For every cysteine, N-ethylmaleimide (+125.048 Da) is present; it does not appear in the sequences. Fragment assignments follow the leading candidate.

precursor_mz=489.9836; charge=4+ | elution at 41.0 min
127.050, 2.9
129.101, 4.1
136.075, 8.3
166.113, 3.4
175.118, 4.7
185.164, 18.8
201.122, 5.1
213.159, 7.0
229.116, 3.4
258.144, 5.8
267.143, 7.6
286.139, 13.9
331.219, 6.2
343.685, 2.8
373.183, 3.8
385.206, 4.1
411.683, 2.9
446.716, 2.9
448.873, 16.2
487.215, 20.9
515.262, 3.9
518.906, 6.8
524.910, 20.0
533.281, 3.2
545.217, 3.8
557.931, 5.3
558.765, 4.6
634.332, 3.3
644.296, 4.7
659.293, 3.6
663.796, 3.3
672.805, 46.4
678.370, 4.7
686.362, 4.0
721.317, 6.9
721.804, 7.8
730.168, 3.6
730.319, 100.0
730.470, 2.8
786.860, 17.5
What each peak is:
- y1, 175.12
- y2, 331.22
- y2++, 166.11
- y4, 533.28
- y4++, 267.14
- y6++, 373.18
- y7++, 446.72
- y9++, 558.77
- y11++, 644.30
- y12++, 672.81
- y12+++, 448.87
- y13++, 730.32
- y13+++, 487.22
- y14++, 786.86
- y14+++, 524.91
- y15+++, 557.93
- b3, 286.14
- b4, 385.21
- y12-H2O++, 663.80
- y13-H2O++, 721.32
- y13-NH3++, 721.80
- a3, 258.14
- int. IV-CO, 185.16
- int. DI-CO, 201.12
- int. IV, 213.16
- int. DI, 229.12
Plausible peptides:
1. GDIVIDGGNSHFPDSN[Deamidated]RR: 99%
Molecular formula: C81H125N27O30
Theoretical neutral mass: 1955.9086 Da
Matched intensity: 86%
Cleavages seen: 11 of 17
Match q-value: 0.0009
Precursor neutral mass: 1955.905 Da
Order not fixed by the main ion series: G1-I3, G8-N9, S10-H11, P13-D14, S15-N16

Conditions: Organisms in this study: Yarrowia lipolytica and Rhodotorula toruloides. Sample details: strain: IFO0880; material: cells; method: label-free data-dependent acquisition, Orbitrap Fusion Lumos. Proteins were proteolysed with trypsin. The spectra were recorded with HCD fragmentation.